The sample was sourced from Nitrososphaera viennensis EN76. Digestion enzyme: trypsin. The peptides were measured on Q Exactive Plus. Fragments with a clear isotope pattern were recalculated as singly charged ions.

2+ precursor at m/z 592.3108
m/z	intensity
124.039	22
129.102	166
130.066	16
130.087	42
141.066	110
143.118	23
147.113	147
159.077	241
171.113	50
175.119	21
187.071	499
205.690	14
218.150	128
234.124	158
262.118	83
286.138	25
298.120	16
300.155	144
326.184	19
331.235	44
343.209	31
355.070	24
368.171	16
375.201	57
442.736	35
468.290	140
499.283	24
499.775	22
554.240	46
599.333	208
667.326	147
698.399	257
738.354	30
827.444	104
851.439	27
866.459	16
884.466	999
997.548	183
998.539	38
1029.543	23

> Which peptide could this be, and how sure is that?
- GEIGEVMHLAK (0.99)

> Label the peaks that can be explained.
147.113 = y(1)+ | 218.150 = y(2)+ | 331.235 = y(3)+ | 468.290 = y(4)+ | 599.333 = y(5)+ | 698.399 = y(6)+ | 827.444 = y(7)+ | 884.466 = y(8)+ | 442.736 = y(8)++ | 997.548 = y(9)+ | 499.283 = y(9)++ | 187.071 = b(2)+ | 300.155 = b(3)+ | 129.102 = y(1)-H2O+ | 130.087 = y(1)-NH3+ | 866.459 = y(8)-H2O+ | 159.077 = a(2)+ | 143.118 = int(IG-CO) | 171.113 = int(IG) | 286.138 = int(GEV)

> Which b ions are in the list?
b2 and b3.

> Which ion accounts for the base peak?
The m/z 884.466 peak is y(8)+, meaning the last 8 residues (GEVMHLAK), charge 1+.

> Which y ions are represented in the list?
y1, y2, y3, y4, y5, y6, y7, y8 and y9.

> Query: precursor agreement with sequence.
The error is +0.3 ppm relative to the theoretical m/z of 592.3106.